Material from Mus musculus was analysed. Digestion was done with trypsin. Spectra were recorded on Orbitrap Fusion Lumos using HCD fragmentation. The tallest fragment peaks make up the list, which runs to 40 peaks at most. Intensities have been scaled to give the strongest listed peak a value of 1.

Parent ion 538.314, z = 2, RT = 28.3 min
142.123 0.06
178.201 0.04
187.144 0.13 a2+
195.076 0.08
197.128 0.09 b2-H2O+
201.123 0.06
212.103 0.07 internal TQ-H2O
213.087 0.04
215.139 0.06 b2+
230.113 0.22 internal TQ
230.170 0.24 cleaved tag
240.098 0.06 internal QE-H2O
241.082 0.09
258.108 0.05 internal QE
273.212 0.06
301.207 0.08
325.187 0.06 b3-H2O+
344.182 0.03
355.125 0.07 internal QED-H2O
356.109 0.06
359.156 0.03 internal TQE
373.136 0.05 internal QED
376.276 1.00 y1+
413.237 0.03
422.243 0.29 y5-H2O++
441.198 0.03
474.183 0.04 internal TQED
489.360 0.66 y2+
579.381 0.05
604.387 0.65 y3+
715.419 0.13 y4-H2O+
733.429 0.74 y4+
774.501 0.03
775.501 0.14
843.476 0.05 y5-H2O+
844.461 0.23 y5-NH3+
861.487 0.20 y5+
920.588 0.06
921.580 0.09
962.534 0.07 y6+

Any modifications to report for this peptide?
Affirmative: a TMT 6/10/11-plex tag on K7.

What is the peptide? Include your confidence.
ITQEDIK[TMT6plex]
Confidence: 99%

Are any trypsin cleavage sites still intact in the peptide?
No missed sites.

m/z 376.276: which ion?
That peak, m/z 376.276, is y1+: the last residue (K), charge 1+.